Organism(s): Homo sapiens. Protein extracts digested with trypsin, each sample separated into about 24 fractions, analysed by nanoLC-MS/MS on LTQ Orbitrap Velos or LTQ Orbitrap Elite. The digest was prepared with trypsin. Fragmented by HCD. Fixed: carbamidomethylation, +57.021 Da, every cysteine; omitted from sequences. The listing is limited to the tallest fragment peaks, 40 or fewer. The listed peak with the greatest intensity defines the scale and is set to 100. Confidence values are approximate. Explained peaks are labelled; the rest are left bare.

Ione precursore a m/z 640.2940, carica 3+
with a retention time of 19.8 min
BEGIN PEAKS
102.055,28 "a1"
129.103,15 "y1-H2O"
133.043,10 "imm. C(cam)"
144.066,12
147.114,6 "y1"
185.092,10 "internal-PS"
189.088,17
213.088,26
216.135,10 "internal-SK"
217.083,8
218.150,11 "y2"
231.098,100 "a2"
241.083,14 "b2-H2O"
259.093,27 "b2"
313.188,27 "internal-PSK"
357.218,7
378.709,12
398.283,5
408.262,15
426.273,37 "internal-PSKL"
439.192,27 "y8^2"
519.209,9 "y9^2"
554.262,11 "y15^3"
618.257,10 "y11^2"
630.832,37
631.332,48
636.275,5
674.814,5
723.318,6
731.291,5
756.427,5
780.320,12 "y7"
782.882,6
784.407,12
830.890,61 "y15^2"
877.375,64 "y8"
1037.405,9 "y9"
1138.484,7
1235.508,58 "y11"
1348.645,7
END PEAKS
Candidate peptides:
* (+42.01)-SEPSKLPTCPGSCEEAK [almost certain, 99%]
Mods: acetylation on the N-terminus | Molecular formula: C78H127N21O31S2 | Taxon: Homo sapiens | Order taken from the database: S1-E2, P3-L6, P7-T8, G11-E15